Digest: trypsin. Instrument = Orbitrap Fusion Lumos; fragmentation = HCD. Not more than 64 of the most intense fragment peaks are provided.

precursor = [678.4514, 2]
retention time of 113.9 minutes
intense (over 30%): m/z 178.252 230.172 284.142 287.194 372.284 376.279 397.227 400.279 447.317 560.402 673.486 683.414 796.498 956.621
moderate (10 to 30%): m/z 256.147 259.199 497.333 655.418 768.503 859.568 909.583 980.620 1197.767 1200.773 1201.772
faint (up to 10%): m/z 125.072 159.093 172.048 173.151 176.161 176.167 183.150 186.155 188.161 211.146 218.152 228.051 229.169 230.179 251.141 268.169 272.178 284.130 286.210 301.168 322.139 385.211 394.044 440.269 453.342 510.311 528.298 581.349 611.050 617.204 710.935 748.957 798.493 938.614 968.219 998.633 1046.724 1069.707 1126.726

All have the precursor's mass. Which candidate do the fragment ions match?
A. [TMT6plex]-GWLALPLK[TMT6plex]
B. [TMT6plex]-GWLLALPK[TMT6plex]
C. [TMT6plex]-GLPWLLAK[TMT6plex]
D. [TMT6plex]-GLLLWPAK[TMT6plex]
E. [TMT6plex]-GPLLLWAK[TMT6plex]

The peptide is [TMT6plex]-GLPWLLAK[TMT6plex] (C).

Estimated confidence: 99%
Ions assigned:
159.093	immonium W
183.150	int. LP-CO
211.146	int. LP
230.172	whole tag
256.147	int. PW-CO
259.199	a1
284.142	int. PW
287.194	b1
372.284	a2
376.279	y1
397.227	int. LPW
400.279	b2
447.317	y2
497.333	b3
510.311	int. LPWL
560.402	y3
581.349	int. PWLLA
655.418	a4
673.486	y4
683.414	b4
768.503	a5
796.498	b5
859.568	y5
909.583	b6
956.621	y6
980.620	b7
1069.707	y7